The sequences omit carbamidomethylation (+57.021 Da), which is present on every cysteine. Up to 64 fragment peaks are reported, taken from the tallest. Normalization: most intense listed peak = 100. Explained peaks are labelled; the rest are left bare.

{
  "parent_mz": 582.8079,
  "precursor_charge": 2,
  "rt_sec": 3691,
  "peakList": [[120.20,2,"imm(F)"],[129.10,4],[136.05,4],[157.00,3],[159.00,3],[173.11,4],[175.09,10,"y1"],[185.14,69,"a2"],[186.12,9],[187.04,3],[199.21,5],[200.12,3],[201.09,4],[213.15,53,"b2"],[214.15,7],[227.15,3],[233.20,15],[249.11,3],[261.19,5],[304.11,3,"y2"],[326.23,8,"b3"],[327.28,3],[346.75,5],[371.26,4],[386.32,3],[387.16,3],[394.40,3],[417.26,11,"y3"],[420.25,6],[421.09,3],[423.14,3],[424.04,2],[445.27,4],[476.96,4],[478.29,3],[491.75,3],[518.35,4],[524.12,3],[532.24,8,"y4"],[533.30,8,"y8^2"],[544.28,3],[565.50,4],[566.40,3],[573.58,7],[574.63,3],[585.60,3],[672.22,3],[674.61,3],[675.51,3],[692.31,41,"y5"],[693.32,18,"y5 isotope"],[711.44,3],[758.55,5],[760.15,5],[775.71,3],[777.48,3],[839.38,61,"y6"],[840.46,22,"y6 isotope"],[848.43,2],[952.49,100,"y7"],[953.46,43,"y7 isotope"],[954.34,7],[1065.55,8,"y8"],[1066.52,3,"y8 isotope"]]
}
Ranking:
#1 VILFCDIER (99%)
Modifications: only the fixed ones
Calculated monoisotopic mass: 1163.6009 Da
Error: +0.3 ppm
Backbone bonds with an ion: 8 of 8

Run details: Protease: trypsin. Acquired on Orbitrap Fusion with HCD. MS2 resolution: low (0.5 m/z tolerance).